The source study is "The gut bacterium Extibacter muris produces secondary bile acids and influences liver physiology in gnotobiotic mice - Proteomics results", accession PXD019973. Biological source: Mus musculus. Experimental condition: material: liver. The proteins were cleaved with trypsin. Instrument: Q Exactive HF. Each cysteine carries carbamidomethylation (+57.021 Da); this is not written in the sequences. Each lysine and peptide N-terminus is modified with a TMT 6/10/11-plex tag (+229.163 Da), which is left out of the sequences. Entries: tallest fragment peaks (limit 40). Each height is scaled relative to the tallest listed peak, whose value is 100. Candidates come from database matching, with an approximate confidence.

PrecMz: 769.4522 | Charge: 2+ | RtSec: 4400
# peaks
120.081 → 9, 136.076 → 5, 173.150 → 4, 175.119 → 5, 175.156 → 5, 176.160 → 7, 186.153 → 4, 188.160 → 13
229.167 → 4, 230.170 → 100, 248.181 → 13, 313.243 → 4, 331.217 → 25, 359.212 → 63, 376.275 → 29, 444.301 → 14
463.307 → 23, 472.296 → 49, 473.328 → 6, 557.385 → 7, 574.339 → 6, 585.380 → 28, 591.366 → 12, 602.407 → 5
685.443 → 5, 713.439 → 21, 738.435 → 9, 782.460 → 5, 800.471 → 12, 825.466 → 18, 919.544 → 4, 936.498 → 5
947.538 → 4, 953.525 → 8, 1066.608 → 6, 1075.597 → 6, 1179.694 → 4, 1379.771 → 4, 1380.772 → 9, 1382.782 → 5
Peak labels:
mz,ion
376.28,y1
463.31,y2
591.37,y3
738.44,y4
825.47,y5
953.53,y6
1066.61,y7
1179.69,y8
359.21,b1
472.30,b2
585.38,b3
713.44,b4
800.47,b5
947.54,b6
1075.60,b7
574.34,y3-NH3
936.50,y6-NH3
782.46,b5-H2O
331.22,a1
444.30,a2
557.39,a3
685.44,a4
919.54,a6
120.08,immonium F
230.17,tag ion
Plausible peptides:
* ELLQSFQSK, 0.99
Elemental formula: C64[13C]8H118N14[15N]2O20
Cleavages seen: 8 of 8
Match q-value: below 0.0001
From protein: Clusterin (Clu, Q06890)
Residues: 342-350
Protein's organism: Mus musculus
Stretches of unproven order: none